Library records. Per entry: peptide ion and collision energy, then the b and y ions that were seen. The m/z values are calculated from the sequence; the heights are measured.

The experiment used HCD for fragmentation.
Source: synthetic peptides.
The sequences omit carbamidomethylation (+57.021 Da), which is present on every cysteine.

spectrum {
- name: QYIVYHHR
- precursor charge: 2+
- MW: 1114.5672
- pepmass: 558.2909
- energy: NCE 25
m/e	RA	Annotation
175.119	0.29	y1
292.129	0.43	b2
306.654	0.09	y4^2
312.178	0.39	y2
356.188	0.22	y5^2
405.213	0.33	b3
412.730	0.30	y6^2
449.237	0.52	y3
494.262	0.16	y7^2
504.282	0.09	b4
612.300	1.00	y4
711.369	0.93	y5
804.404	0.05	b6
824.453	0.91	y6
941.463	0.07	b7
987.516	0.10	y7
}

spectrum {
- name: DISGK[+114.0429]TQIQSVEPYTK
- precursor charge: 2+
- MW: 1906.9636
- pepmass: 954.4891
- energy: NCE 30
m/e	RA	Annotation
147.113	0.04	y1
229.118	0.10	b2
248.160	0.20	y2
316.150	0.04	b3
373.172	0.01	b4
411.224	0.07	y3
508.277	1.00	y4
615.310	0.13	b5
637.319	0.25	y5
716.357	0.07	b6
736.388	0.08	y6
768.407	0.06	y12^2
796.918	0.06	y13^2
823.420	0.31	y7
840.434	0.13	y14^2
844.416	0.06	b7
951.478	0.29	y8
957.500	0.08	b8
1064.562	0.24	y9
1085.559	0.06	b9
1172.591	0.06	b10
1192.621	0.20	y10
1271.659	0.03	b11
1293.668	0.39	y11
1400.702	0.05	b12
1535.806	0.01	y12
1592.828	0.02	y13
1679.860	0.03	y14
}

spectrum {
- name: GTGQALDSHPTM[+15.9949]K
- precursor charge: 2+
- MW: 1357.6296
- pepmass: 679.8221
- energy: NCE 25
m/e	RA	Annotation
344.156	0.12	b4
415.194	0.25	b5
492.249	1.00	y4
572.277	0.12	y10^2
600.788	0.75	y11^2
629.308	0.12	y5
643.305	0.25	b7
716.340	0.50	y6
831.367	0.62	y7
867.396	0.62	b9
944.451	0.62	y8
1015.488	0.62	y9
}

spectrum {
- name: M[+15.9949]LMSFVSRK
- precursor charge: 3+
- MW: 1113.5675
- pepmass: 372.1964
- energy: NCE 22
m/e	RA	Annotation
147.113	0.32	y1
195.627	0.08	y3^2
245.161	0.16	y4^2
261.127	0.12	b2
318.695	0.12	y5^2
362.211	0.44	y6^2
390.246	0.96	y3
392.167	0.08	b3
427.731	1.00	y7^2
479.199	0.08	b4
484.273	0.48	y8^2
636.383	0.08	y5
723.415	0.16	y6
}

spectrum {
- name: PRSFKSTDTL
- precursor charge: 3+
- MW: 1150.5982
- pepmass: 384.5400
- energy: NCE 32
m/e	RA	Annotation
132.102	1.00	y1
233.150	0.10	y2
254.161	0.24	b2
308.682	0.16	b5^2
341.193	0.17	b3
352.198	0.14	b6^2
402.722	0.28	b7^2
460.235	0.38	b8^2
488.262	0.62	b4
510.759	0.09	b9^2
616.357	0.50	b5
703.389	0.12	b6
804.436	0.12	b7
919.463	0.10	b8
}

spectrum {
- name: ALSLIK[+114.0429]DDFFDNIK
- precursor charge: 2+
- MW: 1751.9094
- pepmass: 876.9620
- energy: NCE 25
m/e	RA	Annotation
147.113	0.13	y1
185.128	0.13	b2
260.197	0.07	y2
272.160	0.26	b3
374.240	0.15	y3
385.245	0.49	b4
489.267	0.17	y4
498.329	0.26	b5
628.301	0.19	y9^2
636.335	0.17	y5
684.843	0.43	y10^2
690.346	0.01	b11^2
740.466	0.28	b6
741.385	0.41	y11^2
747.367	0.03	b12^2
783.404	0.17	y6
784.901	0.97	y12^2
803.909	0.03	b13^2
841.443	0.08	y13^2
855.493	0.10	b7
898.430	0.23	y7
970.520	0.07	b8
1013.457	0.72	y8
1117.589	0.06	b9
1255.595	1.00	y9
1264.657	0.05	b10
1368.679	0.35	y10
1379.684	0.05	b11
1481.763	0.06	y11
1493.727	0.04	b12
1568.796	0.10	y12
1606.811	0.06	b13
}

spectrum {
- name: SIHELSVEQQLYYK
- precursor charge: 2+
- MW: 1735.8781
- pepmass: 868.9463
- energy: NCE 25
m/e	RA	Annotation
147.113	0.07	y1
310.176	0.22	y2
338.182	0.41	b3
467.225	0.51	b4
473.239	0.22	y3
576.288	0.03	b10^2
580.309	0.34	b5
586.324	0.08	y4
632.830	0.04	b11^2
667.341	0.13	b6
714.382	0.06	y5
766.409	0.05	b7
768.888	1.00	y12^2
825.430	0.03	y13^2
842.441	0.12	y6
895.452	0.08	b8
971.483	0.21	y7
1023.511	0.04	b9
1070.552	0.14	y8
1151.569	0.06	b10
1157.584	0.41	y9
1264.653	0.11	b11
1270.668	0.28	y10
1399.710	0.24	y11
1427.717	0.08	b12
1536.769	0.03	y12
1590.780	0.03	b13
}

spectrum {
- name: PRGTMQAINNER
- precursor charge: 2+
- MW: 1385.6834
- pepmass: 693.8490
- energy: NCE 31
m/e	RA	Annotation
175.119	1.00	y1
254.161	0.67	b2
1133.537	0.67	y10
1212.579	0.33	b11
}

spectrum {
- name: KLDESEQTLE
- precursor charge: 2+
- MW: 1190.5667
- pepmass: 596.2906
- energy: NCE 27
m/e	RA	Annotation
148.060	0.47	y1
261.145	0.36	y2
357.213	0.03	b3
362.192	0.07	y3
415.698	0.07	b7^2
466.222	0.26	b8^2
486.256	0.06	b4
490.251	0.04	y4
522.764	0.07	b9^2
573.288	0.04	b5
702.330	0.14	b6
830.389	0.33	b7
931.437	1.00	b8
1044.521	0.50	b9
}

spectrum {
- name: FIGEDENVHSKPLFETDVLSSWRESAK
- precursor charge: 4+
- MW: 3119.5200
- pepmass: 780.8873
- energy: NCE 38
m/e	RA	Annotation
147.113	0.28	y1
218.150	0.09	y2
261.160	0.32	b2
305.182	0.16	y3
318.181	0.11	b3
432.222	0.03	y7^2
434.225	0.11	y4
475.738	0.06	y8^2
532.280	0.09	y9^2
581.814	0.05	y10^2
590.326	0.14	y5
639.328	0.03	y11^2
677.325	0.04	b12^2
689.852	0.04	y12^2
776.405	0.19	y6
827.907	0.03	y14^2
863.437	0.34	y7
932.976	0.07	y16^2
950.469	1.00	y8
997.023	0.04	y17^2
1063.553	0.67	y9
1109.069	0.04	y19^2
1162.621	0.35	y10
1277.648	0.20	y11
1353.643	0.03	b12
1378.696	0.20	y12
1507.739	0.13	y13
1654.807	0.08	y14
1767.891	0.02	y15
1864.944	0.05	y16
}